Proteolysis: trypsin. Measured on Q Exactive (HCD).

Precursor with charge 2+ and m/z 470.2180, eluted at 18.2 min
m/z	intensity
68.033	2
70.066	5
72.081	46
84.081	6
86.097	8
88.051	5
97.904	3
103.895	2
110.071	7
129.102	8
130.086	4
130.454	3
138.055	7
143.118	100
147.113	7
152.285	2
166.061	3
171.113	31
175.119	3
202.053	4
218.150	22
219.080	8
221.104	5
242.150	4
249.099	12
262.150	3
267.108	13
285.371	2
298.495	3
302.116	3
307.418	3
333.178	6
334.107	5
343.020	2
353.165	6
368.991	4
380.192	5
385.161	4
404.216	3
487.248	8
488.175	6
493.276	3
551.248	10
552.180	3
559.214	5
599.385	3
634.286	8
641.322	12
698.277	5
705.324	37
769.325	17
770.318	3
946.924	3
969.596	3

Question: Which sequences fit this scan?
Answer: AVAM[+15.9949]M[+15.9949]ADAK [secure]

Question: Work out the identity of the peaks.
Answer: 72.08 -> V immonium, 84.08 -> K-NH3 immonium, 129.10 -> y1-H2O, 130.09 -> y1-NH3, 143.12 -> a2, 147.11 -> y1, 171.11 -> b2, 218.15 -> y2, 219.08 -> AM[+15.9949] internal, 242.15 -> b3, 333.18 -> y3, 334.11 -> M[+15.9949]AD internal, 353.17 -> y7-CH4SO++, 385.16 -> y7++, 404.22 -> y4, 487.25 -> y5-CH4SO, 551.25 -> y5, 634.29 -> y6-CH4SO, 698.28 -> y6, 705.32 -> y7-CH4SO, 769.33 -> y7

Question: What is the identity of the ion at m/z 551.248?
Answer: m/z 551.248 is y5: the last 5 residues (MADAK), charge 1+.

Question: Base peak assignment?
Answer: At m/z 143.118: a2, corresponding to the first 2 residues (AV), charge 1+, minus CO.

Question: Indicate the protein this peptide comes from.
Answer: Electron transfer flavoprotein small subunit (etfB, B0MCQ5, Anaerostipes caccae), residues 257 to 265.

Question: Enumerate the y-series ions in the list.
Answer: y1, y2, y3, y4, y5, y6 and y7.